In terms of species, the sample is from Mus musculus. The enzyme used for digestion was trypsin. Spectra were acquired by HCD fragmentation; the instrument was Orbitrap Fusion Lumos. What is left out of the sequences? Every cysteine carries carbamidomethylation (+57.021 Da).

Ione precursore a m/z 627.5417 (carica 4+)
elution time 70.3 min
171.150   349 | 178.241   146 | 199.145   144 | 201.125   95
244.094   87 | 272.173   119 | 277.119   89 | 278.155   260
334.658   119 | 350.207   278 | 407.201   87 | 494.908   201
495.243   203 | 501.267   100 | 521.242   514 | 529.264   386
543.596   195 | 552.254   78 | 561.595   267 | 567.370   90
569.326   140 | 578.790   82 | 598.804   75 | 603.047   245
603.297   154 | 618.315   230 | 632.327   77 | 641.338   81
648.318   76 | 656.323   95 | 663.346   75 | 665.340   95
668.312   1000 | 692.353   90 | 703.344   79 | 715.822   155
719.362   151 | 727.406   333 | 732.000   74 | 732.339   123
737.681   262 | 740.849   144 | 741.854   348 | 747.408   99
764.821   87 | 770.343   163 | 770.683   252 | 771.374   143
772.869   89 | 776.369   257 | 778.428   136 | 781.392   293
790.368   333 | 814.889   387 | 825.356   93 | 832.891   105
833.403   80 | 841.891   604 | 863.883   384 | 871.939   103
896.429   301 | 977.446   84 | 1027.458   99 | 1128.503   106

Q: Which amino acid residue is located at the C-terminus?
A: The residue is lysine (K).

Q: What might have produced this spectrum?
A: VVKEDGVMS(+79.97)PEKTMDIFNEMK
Conf.: very strong

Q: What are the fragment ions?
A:
* 171.150 = a2
* 199.145 = b2
* 244.094 = internal-NE
* 278.155 = y2
* 334.658 = y5++
* 407.201 = y3
* 494.908 = y12+++
* 495.243 = y12+++ isotope
* 521.242 = y4
* 603.047 = precursor-H3PO4++++
* 603.297 = precursor-H3PO4++++ isotope
* 641.338 = b12-H3PO4++
* 668.312 = y5
* 727.406 = b7
* 732.339 = b13-NH3++
* 740.849 = b13++
* 741.854 = y12++
* 770.343 = y19+++
* 770.683 = y19+++ isotope
* 776.369 = y13-H3PO4++
* 781.392 = y6
* 814.889 = b15-H3PO4++
* 825.356 = y13++
* 841.891 = y14-H3PO4++
* 863.883 = b15++
* 896.429 = y7
* 977.446 = y17-H3PO4++
* 1027.458 = y8
* 1128.503 = y9

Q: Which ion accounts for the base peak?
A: What appears at m/z 668.312 is y5, namely the last 5 residues (FNEMK), charge 1+.

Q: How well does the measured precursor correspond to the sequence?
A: m/z calculated: 627.5371. Resulting error: +7.3 ppm.

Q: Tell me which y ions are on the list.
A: y2, y3, y4, y5, y6, y7, y8, y9, y12, y13 and y19.